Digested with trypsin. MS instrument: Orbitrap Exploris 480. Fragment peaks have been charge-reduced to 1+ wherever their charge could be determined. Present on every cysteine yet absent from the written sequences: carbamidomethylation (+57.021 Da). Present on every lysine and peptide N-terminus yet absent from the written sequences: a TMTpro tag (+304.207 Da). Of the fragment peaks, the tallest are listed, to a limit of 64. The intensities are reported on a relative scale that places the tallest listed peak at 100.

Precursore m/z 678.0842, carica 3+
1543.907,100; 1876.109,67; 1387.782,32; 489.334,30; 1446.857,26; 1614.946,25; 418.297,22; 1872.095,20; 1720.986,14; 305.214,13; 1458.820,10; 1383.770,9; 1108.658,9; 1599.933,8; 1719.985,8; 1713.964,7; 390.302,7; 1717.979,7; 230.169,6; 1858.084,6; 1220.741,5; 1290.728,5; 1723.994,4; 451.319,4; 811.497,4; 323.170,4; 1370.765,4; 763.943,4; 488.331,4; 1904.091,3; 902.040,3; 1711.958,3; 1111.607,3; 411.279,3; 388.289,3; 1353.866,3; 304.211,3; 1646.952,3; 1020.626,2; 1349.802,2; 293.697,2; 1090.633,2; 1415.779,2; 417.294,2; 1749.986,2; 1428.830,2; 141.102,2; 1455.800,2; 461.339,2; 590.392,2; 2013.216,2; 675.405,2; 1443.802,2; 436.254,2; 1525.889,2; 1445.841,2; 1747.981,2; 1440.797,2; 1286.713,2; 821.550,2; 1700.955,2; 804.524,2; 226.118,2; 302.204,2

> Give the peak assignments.
y1+: 451.319
y2++: 304.211
y4+: 821.550
y4++: 411.279
y7+: 1108.658
y9+: 1349.802
y9++: 675.405
y10+: 1446.857
y11+: 1543.907
y12+: 1614.946
b1+: 418.297
b2+: 489.334
b5+: 811.497
y2-NH3+: 590.392
y4-NH3+: 804.524
y11-H2O+: 1525.889
y11-NH3++: 763.943
a1+: 390.302
a2+: 461.339
int. PQ: 226.118
int. PPQ: 323.170
int. PPQI: 436.254
whole tag: 305.214

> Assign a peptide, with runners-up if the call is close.
#1 LAPPQISAETLRK (high)

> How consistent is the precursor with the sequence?
We calculate m/z 678.0852, so the error is -1.5 ppm.

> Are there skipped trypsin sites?
1 skipped, after R12.

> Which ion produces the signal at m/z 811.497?
That's b5+ at m/z 811.497, in other words the first 5 residues (LAPPQ), charge 1+.